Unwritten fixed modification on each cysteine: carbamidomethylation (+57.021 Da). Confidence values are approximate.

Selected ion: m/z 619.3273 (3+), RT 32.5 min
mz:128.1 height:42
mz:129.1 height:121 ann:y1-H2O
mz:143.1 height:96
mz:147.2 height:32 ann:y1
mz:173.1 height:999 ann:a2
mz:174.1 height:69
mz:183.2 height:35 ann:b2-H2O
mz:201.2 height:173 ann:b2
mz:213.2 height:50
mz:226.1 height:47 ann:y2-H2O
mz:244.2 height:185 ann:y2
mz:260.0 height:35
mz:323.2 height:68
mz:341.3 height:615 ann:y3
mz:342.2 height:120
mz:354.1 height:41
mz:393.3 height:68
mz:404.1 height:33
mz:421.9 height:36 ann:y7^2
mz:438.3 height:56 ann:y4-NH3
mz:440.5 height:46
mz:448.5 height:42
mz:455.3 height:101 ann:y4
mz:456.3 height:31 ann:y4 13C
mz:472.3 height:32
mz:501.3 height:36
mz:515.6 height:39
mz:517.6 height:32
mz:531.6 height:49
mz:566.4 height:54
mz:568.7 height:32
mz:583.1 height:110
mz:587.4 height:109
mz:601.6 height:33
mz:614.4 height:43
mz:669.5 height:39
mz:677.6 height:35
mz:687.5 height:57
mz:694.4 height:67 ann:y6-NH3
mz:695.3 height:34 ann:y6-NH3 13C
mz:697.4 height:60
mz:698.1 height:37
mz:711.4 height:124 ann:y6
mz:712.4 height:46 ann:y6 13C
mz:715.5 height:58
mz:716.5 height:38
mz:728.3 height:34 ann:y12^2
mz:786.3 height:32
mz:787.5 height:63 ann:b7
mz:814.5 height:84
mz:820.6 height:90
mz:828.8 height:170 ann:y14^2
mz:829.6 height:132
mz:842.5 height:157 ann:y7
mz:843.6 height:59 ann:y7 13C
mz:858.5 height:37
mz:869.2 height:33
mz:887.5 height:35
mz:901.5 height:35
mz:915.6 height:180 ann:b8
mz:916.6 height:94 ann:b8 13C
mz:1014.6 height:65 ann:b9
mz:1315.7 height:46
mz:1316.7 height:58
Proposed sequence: TVTVK(+14.02)EDQVMQQNPPK (moderate, 65%); or TVTVKED(+14.02)QVMQQNPPK (very weak, 15%); or TVTVKE(+14.02)DQVMQQNPPK (very weak, 10%)
Organism: Homo sapiens | Measured neutral mass: 1854.960 Da

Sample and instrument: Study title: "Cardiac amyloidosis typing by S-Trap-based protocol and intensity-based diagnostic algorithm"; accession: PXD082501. The sample comes from Homo sapiens. Enzymatic digestion was performed using trypsin. Peptides were fragmented with HCD and the spectra were recorded on Orbitrap Fusion. Fragment masses are of low resolution, good to about 0.5 m/z.